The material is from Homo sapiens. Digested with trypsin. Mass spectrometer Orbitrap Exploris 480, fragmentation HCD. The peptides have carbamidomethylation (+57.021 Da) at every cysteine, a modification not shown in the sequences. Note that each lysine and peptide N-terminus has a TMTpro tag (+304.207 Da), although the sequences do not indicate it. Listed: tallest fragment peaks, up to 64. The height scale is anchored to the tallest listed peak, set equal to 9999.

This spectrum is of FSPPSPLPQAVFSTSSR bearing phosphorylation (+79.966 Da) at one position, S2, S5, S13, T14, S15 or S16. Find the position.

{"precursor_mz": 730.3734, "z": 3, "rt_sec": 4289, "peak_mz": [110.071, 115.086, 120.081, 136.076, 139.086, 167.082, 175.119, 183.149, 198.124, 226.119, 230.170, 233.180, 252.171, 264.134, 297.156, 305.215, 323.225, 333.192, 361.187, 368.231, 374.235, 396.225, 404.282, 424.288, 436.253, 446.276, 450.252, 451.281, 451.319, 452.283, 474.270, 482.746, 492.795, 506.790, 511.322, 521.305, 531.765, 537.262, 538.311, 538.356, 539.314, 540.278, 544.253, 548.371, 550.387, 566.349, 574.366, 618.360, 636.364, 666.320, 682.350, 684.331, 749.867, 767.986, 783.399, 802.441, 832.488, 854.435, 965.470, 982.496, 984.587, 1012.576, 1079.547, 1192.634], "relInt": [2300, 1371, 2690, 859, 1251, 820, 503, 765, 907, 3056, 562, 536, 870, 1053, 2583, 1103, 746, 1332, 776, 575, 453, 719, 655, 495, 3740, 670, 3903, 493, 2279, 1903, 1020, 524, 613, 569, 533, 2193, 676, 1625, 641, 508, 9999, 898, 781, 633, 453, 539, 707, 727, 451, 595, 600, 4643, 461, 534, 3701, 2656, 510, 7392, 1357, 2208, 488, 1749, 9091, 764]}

S5, not S2, is consistent with b2 at 539.314 and b3 at 636.364. A modification at S5 accounts for y6 at 684.331, y8 at 854.435 and y10 at 1079.547, whereas one at S13 does not. Judged by y6 at 684.331, y8 at 854.435 and y10 at 1079.547, the fit is to S5 and not to T14. The modification is placed on S5, which gives FSPPS[Phospho]PLPQAVFSTSSR.

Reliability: 99%
Peak assignments:
  539.314 b2
  1079.547 y10
  854.435 y8
  684.331 y6
  436.253 internal PLPQ
  783.399 y7
  226.119 internal PQ
  120.081 immonium F
  802.441 b5-H3PO4
  297.156 internal PQA
  982.496 y9
  521.305 b2-H2O
  452.283 b1
  1012.576 b7-H3PO4
  537.262 y5
  965.470 y9-NH3
  305.215 tag ion
  198.124 internal PQ-CO
  540.278 y10 2+
  1192.634 y11
  618.360 b3-H2O
  396.225 internal PQAV
  531.765 y10-NH3 2+
  666.320 y6-H2O
  511.322 a2
  482.746 y9-H2O 2+
  175.119 y1
  424.288 a1
  636.364 b3